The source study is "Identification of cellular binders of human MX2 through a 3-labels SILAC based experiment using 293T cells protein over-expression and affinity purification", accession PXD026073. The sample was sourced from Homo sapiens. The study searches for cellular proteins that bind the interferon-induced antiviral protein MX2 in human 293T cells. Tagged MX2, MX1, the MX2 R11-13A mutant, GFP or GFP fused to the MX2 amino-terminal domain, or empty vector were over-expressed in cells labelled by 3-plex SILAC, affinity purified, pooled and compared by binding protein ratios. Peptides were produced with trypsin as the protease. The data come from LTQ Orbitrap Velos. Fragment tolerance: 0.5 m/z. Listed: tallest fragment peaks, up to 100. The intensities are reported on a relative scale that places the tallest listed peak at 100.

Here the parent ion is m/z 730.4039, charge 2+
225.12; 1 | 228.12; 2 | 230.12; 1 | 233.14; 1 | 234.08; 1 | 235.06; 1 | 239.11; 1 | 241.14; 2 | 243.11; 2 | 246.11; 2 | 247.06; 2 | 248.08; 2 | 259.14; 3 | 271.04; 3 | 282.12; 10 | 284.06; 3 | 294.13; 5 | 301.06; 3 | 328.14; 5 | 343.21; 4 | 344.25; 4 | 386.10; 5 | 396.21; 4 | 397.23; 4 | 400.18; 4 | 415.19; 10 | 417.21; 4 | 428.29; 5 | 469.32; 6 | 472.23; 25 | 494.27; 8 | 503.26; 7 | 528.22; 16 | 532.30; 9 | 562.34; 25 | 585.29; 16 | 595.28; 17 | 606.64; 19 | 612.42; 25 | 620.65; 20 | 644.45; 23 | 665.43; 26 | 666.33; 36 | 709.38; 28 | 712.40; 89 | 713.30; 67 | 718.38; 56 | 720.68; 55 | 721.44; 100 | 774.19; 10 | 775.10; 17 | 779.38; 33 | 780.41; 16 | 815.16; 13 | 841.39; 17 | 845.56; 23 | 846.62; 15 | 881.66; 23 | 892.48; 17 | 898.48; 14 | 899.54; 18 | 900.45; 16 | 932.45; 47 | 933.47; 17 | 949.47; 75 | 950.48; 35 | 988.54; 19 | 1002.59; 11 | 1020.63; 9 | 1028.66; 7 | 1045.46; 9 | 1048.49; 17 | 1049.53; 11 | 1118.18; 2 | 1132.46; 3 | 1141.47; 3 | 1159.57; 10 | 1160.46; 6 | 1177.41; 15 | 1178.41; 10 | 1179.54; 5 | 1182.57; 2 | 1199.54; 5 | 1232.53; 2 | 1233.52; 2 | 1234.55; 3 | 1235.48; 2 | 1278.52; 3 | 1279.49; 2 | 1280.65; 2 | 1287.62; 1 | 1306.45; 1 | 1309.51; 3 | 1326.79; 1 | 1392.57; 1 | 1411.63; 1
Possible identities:
1. TAQNLSIFLGSFR[Label:13C(6)] (99%)
Formula: C60[13C]6H104N18O19 | Calculated mass: 1458.7926 Da | Cleavages seen: 7 of 12 | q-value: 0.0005 | Organism: Homo sapiens | Measured neutral mass: 1458.793 Da
Ion assignments: 721.44 = p-H2O++ | 932.45 = y8 | 472.23 = y4 | 845.56 = y7 | 644.45 = y11++ | 988.54 = b9 | 933.47 = y8 isotope | 585.29 = y5 | 528.22 = b5 | 846.62 = y7 isotope | 415.19 = b4 or y3 | 1159.57 = y10 | 1045.46 = b10 or y9 | 1160.46 = y10 isotope | 328.14 = y2 | 301.06 = b3 | 1132.46 = b11 | 284.06 = b3-NH3